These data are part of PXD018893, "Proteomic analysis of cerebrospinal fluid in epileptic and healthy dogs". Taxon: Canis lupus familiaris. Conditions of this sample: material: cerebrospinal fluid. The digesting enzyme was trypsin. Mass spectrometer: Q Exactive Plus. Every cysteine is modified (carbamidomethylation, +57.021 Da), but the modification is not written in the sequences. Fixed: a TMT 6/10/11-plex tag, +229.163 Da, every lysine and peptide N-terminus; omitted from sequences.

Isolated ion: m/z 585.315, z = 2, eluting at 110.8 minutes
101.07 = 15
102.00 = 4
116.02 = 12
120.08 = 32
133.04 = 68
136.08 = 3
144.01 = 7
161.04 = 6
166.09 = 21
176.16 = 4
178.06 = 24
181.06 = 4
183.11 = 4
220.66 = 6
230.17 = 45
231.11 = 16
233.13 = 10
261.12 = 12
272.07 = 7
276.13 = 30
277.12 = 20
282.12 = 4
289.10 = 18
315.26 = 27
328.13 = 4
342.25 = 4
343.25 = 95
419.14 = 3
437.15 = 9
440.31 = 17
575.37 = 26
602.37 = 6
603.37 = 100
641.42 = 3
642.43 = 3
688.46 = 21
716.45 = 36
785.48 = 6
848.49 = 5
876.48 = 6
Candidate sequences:
1. LPYICQF, probability 99%
Theoretical neutral mass: 1168.6154 Da
Protein match: C-type lectin domain family 3 member B (CLEC3B, A0A8C0N269)
Termini: one end was not made by the enzyme
Matched peaks:
- 603.37: b3
- 343.25: b1
- 133.04: imm C(cam)
- 230.17: whole tag
- 716.45: b4
- 120.08: imm F
- 276.13: y2-H2O
- 315.26: a1
- 575.37: a3
- 166.09: y1
- 688.46: a4
- 277.12: y2-NH3
- 289.10: int(CQ)
- 440.31: b2
- 101.07: imm Q
- 261.12: int(PY)
- 233.13: int(PY-CO)
- 437.15: y3-NH3
- 876.48: b5
- 848.49: a5
- 136.08: imm Y